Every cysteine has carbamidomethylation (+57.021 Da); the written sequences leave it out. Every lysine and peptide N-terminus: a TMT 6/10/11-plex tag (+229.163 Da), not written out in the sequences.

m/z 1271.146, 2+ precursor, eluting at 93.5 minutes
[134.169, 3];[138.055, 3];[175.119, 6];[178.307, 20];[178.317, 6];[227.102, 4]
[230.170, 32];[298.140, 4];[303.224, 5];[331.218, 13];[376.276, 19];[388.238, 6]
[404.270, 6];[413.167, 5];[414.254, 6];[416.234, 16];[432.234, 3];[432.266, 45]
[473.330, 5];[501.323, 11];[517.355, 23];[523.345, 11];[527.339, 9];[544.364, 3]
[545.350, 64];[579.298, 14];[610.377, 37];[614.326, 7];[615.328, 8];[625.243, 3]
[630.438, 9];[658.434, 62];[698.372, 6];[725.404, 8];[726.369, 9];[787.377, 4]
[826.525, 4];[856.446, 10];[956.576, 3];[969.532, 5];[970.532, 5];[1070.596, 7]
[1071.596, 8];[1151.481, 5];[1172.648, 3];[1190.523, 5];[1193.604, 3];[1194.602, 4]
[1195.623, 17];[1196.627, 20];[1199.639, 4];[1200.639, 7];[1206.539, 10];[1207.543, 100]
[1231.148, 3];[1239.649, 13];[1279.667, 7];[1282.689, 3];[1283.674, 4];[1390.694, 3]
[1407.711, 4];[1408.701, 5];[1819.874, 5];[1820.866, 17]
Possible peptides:
- TTILPAEDEM[Oxidation]PEIMDSFK	very strong, 99%
Formula: C106[13C]8H183N21[15N]2O37S2
Monoisotopic mass: 2540.2796 Da
Matched intensity: 58%
Backbone bonds with an ion: 14 of 17
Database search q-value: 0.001
Order not fixed by the main ion series: P5-A6, E7-D8, P11-E12
Fragment matches: y1 (376.276), y2 (523.345), y3 (610.377), y4 (725.404), y5 (856.446), y6 (969.532), y8 (1195.623), b1 (331.218), b2 (432.266), b3 (545.350), b4 (658.434), b6 (826.525), b8 (1070.596), b9 (1199.639), y10-CH4SO (1407.711), y14-CH4SO (1819.874), b2-H2O (414.254), b3-H2O (527.339), a1 (303.224), a2 (404.270), a3 (517.355), a4 (630.438), PE internal (227.102), PAE internal (298.140), PAED internal (413.167), cleaved tag (230.170), y6 iso1 (970.532), b8 iso1 (1071.596), y8 iso1 (1196.627)

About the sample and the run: Sample from Arabidopsis thaliana. Experimental condition: strain: Col-4; material: seedlings; genotype: wild type; medium: half-strength Murashige and Skoog, 1% sucrose, agar; fraction: 5. Proteins were proteolysed with trypsin. Run on Orbitrap Fusion Lumos, fragmented with HCD.